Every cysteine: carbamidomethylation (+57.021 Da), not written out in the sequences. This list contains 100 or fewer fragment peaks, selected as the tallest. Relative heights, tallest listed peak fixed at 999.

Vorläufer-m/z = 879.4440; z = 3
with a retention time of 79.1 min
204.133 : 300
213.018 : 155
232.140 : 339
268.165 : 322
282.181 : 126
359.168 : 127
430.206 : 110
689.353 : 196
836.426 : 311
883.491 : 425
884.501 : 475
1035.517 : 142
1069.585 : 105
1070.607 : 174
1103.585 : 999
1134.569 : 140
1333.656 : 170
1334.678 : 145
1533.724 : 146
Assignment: TAWAASDRVM[Oxidation]VVTEPGLFSVAAADR - probable, 90%
Formula: C115H182N32O37S
Calculated mass: 2635.3064 Da
Share of listed intensity explained: 49%
Bonds covered: 6 of 24
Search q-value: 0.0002
Order not fixed by the main ion series: T1-W3, A5-V12, T13-E14, P15-L17, S19-R25
Peaks accounted for: 268.165 is internal PGL; 359.168 is b3; 430.206 is b4; 689.353 is y7; 836.426 is y8; 1103.585 is y11; 1333.656 is y13; 1533.724 is b14

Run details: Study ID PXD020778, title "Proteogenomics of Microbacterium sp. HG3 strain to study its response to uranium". Taxonomy: Microbacterium sp. The sample: strain: HG3. Digested with trypsin. Source instrument: Q Exactive HF.